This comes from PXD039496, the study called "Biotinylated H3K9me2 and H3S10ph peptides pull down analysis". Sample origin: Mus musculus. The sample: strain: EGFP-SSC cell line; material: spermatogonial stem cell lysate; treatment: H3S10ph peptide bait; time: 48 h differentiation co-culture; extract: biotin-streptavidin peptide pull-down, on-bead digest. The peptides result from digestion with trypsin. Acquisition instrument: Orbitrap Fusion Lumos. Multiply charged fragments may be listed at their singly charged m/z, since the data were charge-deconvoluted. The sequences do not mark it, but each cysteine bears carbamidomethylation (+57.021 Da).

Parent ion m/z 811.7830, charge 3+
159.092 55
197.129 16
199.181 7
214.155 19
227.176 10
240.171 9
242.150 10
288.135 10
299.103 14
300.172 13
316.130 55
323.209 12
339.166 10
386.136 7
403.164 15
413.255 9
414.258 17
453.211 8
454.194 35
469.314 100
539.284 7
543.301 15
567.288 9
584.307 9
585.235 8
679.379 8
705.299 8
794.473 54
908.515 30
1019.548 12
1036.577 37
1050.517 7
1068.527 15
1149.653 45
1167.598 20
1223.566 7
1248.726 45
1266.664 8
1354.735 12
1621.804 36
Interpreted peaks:
469.314  y4
794.473  y7 +PVE
908.515  y8 +N
1036.577  y9 +Q
1149.653  y10 +I
1248.726  y11 +V
242.150  b2 +QL
584.307  b5 +NDI
1019.548  y9-NH3
339.166  b3-NH3
453.211  b4-H2O
454.194  b4-NH3
567.288  b5-NH3
679.379  b6-H2O
1068.527  b10-H2O
1167.598  b11-H2O
1266.664  b12-H2O
214.155  a2
197.129  internal PV
199.181  internal IL-CO
227.176  internal IL
323.209  internal PPK
Peptide call: QLNDILTNSSVVIQNPVEPPKK (high)
Modifications: none
Chemical formula: C107H181N29O35
Calculated monoisotopic mass: 2432.3275 Da
Precursor error: -0.1 ppm
Intensity explained: 63%
Bonds covered: 8 of 21
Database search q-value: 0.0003
From protein: Coilin (Coil, Q5SU73)